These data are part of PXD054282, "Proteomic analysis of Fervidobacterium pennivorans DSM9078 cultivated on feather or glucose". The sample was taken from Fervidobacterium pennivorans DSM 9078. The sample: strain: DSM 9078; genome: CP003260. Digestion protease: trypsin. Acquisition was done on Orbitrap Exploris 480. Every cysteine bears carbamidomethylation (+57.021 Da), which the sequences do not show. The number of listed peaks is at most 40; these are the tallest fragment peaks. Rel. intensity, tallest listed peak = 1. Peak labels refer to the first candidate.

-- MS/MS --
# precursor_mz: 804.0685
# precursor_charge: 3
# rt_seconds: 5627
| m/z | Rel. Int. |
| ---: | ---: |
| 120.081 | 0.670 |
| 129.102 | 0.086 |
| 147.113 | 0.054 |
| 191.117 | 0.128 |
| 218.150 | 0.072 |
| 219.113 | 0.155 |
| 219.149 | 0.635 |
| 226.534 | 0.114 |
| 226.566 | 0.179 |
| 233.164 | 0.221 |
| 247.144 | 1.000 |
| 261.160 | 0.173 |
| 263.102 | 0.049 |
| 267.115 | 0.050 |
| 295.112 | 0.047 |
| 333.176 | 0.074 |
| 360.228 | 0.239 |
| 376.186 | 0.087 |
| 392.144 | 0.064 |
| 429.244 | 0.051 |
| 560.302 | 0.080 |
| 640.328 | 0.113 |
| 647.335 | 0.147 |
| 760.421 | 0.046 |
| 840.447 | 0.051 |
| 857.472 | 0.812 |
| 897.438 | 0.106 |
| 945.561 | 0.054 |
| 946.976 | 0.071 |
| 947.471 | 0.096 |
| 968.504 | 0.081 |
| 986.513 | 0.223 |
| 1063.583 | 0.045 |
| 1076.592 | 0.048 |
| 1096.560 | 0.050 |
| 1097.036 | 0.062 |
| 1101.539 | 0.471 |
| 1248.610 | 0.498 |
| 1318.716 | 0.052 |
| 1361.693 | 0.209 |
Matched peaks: 147.113 = y1, 1063.583 = y8, 897.438 = y14^2+, 946.976 = y15^2+, 1096.560 = y18^2+, 219.113 = b2, 129.102 = y1-H2O, 191.117 = a2, 120.081 = imm. F, 947.471 = y15^2+ 13C
Putative IDs:
#1 FAADLVTYEEAHEFIERLEK (prob. 85%)
#2 another sequence or form (prob. 15%)
Formula: C110H164N26O35
Calculated monoisotopic mass: 2409.1852 Da
Precursor error: -0.7 ppm
Matched intensity: 20%
Cleavages seen: 5 of 19
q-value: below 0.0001
Protein's organism: Fervidobacterium pennivorans
Residues the ladder does not order: F1-A2, A3-L5, T7-H12, E13-E19